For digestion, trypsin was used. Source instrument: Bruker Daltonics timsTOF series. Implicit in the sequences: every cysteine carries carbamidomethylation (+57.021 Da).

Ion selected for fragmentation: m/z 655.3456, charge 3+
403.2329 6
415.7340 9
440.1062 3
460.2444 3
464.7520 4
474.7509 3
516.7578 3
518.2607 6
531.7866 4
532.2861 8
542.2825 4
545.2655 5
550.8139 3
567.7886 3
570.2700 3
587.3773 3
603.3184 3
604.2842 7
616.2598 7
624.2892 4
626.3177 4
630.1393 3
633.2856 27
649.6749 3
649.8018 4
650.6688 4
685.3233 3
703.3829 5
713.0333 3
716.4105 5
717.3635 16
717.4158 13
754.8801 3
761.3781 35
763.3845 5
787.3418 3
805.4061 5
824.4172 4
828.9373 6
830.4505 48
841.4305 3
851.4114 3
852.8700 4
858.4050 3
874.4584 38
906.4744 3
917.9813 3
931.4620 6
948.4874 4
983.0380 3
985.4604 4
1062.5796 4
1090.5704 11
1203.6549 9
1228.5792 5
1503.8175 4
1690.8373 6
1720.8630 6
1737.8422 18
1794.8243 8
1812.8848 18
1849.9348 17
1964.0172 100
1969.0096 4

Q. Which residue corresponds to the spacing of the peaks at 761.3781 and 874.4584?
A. Peak-to-peak difference 113.0803; matches leucine or isoleucine (L/I), residue mass 113.0841.

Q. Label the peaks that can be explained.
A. y3 +VER at 403.2329; y4 +D at 518.2607; y5 +D at 633.2856; y6 +K at 761.3781; y7 +L at 874.4584; y9^2 +PY at 567.7886; y14 at 1737.8422; b5 at 587.3773; b6 +E at 716.4105; b7 +N at 830.4505; b7^2 at 415.7340; b9 +PY at 1090.5704; b10 +L at 1203.6549; y5-NH3 at 616.2598; y14-NH3 at 1720.8630; a9 at 1062.5796; precursor-NH3^3 at 649.6749; precursor at 1964.0172

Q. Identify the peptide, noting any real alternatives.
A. ILGRFENPYLKDDVER
Reliability: 0.99

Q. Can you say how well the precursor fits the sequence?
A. Error in ppm: -0.7 (calculated m/z 655.3461).

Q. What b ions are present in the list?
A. b5, b6, b7, b9 and b10.

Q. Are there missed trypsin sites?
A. The number of missed sites is 2: after R4 and K11.